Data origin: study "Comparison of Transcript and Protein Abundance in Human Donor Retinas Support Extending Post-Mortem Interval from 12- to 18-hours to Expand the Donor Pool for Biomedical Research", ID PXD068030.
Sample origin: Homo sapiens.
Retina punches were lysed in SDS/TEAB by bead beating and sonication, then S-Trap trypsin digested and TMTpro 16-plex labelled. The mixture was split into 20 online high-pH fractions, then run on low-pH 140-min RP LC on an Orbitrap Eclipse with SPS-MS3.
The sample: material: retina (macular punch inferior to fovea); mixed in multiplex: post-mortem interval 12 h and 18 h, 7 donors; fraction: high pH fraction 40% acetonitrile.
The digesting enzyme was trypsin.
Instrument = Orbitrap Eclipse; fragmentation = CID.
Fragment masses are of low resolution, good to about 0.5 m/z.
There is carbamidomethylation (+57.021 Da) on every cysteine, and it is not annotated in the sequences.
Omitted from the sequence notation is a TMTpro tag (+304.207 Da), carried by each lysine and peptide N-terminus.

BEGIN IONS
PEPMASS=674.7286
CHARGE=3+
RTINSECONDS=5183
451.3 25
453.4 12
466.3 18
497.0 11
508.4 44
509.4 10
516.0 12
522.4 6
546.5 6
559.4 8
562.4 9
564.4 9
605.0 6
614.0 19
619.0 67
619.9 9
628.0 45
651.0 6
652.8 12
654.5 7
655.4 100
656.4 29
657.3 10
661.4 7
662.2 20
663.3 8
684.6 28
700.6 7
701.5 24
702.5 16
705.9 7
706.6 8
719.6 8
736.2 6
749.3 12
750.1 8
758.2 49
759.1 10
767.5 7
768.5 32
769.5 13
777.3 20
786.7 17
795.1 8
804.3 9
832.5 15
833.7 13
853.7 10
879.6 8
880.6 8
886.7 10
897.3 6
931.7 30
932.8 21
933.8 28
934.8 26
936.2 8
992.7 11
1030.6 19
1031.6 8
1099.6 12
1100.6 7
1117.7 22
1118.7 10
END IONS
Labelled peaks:
mz,ion
451.3,y1
453.4,y5^2+
466.3,b6^2+
497.0,y6^2+
508.4,y2
509.4,y2 isotope
516.0,b7^2+
546.5,y7^2+
559.4,b8^2+
619.0,b9-H2O^2+
628.0,b9^2+
655.4,y3
656.4,y3 isotope
661.4,y9^2+
684.6,b10^2+
701.5,b4
758.2,b11^2+
767.5,y11^2+
768.5,y4
769.5,y4 isotope
786.7,b12^2+
832.5,b5
992.7,y6
1030.6,b7
1031.6,b7 isotope
1099.6,b8-H2O
1100.6,b8-H2O isotope
1117.7,b8
1118.7,b8 isotope
Peptide candidates:
- ALPDMVVSHLFGK (prob. 99%)
PTMs: only the fixed ones
Molecular formula: C81[13C]14H154N18[15N]4O23S
Monoisotopic mass: 2021.1629 Da
Error: +0.5 ppm
Explained intensity: 62%
Backbone bonds with an ion: 10 of 12
Source protein: Protein NDRG1 (NDRG1, Q92597)
Organism: Homo sapiens
Neutral mass: 2021.164 Da